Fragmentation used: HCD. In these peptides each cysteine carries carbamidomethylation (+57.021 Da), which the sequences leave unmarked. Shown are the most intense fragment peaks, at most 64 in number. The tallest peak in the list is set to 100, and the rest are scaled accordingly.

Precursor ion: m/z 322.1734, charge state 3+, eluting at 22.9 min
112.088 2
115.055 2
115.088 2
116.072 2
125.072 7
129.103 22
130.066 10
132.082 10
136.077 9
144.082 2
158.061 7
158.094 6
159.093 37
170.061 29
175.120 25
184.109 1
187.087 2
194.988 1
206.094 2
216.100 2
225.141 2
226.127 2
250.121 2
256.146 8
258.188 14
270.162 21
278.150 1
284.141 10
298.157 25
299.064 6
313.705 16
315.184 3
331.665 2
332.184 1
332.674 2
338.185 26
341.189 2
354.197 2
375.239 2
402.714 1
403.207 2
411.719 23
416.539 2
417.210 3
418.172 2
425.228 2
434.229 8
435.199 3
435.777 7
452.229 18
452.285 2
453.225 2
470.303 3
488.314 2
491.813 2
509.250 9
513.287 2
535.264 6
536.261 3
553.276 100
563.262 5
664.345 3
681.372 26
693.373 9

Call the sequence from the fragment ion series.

Charge 3+ and m/z 322.1734 put the neutral mass of the precursor at 963.498 Da.

y series, C-terminal end first, starting from the mass of water plus a proton (19.018):
y1 175.120: +156.102 = R
y2 338.185: +163.065 = Y
y3 452.229: +114.044 = N
y4 553.276: +101.047 = T
y5 681.372: +128.096 = K
Between the last y ion and the whole peptide (MH+): 283.13 = a gap that fits P + W (order open)

Reading from the N-terminal end, the b series starts at a proton (1.007):
b2 284.141: +283.134 = a gap that fits P + W (order open)
b4 513.287: +229.146 = a gap that fits K + T (order open)
MH+ less water exceeds the last b ion by 433.21, corresponding to a gap, left open

Result: [283.134]KTNYR, incomplete where a mass is shown.

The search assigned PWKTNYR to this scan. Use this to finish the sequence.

283.134 Da is PW, whose residues add up to 283.132.
Calculated mass 963.493 Da; observed 963.498 Da.

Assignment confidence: confident, 99%
Peak labels: 175.12 = y1 +R, 338.19 = y2 +Y, 452.23 = y3 +N, 553.28 = y4 +T, 681.37 = y5 +K, 341.19 = y5²⁺, 434.23 = y6²⁺ +W, 284.14 = b2 +PW, 513.29 = b4 +KT, 158.09 = y1-NH3, 435.20 = y3-NH3, 535.26 = y4-H2O, 664.35 = y5-NH3, 332.18 = y5-H2O²⁺, 332.67 = y5-NH3²⁺, 425.23 = y6-H2O²⁺, 256.15 = a2, 216.10 = internal TN, 315.18 = internal WK, 112.09 = Imm-R-NH3, 136.08 = Imm-Y, 159.09 = Imm-W